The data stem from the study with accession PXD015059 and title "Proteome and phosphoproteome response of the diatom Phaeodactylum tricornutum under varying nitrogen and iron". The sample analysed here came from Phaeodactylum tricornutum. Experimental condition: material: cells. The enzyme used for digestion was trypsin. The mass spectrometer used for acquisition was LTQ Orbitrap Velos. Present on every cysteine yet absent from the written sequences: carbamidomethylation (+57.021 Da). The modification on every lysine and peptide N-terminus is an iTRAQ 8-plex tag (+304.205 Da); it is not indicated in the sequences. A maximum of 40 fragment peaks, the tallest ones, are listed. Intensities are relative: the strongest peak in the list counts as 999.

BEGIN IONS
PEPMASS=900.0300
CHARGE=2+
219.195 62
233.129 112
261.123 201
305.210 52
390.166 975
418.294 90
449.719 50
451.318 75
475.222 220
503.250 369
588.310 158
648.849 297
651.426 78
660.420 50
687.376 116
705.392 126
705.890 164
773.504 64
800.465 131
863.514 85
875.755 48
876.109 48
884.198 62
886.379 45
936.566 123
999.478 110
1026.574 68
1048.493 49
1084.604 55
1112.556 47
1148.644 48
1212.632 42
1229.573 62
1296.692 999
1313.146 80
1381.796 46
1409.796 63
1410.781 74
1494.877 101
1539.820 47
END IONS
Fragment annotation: 451.318 (y1), 651.426 (y3), 863.514 (y5), 1026.574 (y6), 1381.796 (y9), 418.294 (b1), 660.420 (b3), 773.504 (b4), 936.566 (b5), 1148.644 (b7), 305.210 (cleaved tag)
Top hit: LLELYPDSLK (90%)
Molecular formula: C70[13C]14H139N17[15N]2O23; Calculated mass: 1798.0702 Da; Error: -13.7 ppm; Backbone bonds with an ion: 6 of 9; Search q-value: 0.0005; Organism: Phaeodactylum tricornutum